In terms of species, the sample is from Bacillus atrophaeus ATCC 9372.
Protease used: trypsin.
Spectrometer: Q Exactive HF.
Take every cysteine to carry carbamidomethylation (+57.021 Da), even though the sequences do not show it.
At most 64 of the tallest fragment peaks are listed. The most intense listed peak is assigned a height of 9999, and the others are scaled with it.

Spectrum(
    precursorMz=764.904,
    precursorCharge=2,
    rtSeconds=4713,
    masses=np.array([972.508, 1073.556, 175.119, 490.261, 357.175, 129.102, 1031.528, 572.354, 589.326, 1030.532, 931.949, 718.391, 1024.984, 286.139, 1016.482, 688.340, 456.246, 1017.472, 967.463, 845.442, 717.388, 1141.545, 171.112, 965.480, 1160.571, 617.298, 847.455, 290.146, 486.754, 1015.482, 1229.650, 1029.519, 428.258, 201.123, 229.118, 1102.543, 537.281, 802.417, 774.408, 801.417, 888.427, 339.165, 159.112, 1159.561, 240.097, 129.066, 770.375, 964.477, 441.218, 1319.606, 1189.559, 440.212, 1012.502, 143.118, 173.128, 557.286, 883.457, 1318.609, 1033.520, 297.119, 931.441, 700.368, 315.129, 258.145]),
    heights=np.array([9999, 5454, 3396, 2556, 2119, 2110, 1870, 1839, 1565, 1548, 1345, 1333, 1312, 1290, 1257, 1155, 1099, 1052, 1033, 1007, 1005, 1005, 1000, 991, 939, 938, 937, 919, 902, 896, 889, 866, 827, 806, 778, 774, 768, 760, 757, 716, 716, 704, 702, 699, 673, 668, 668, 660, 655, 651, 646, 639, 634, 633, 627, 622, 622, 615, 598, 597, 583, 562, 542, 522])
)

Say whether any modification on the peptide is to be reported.
The answer is no.

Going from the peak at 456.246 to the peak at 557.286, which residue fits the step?
Gap 101.040: threonine (T), residue mass 101.048.

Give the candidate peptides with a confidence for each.
ADLGVTPTSDGNIIR
Reliability: 0.99
Runners-up: none

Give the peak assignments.
175.119: y1, 258.145: int. GVT, 286.139: int. DLG, 339.165: b4-H2O, 357.175: b4, 456.246: b5, 486.754: y9^2, 537.281: y10^2, 557.286: b6, 572.354: y5, 774.408: y7, 972.508: y9, 1073.556: y10, 1229.650: y12
Apparently also in the isolation window: AGIDASTNQLESHYLAGGNVDR (3+), giving 129.066: b2, 290.146: y2, 617.298: y6, 688.340: y7, 801.417: y8, 964.477: y9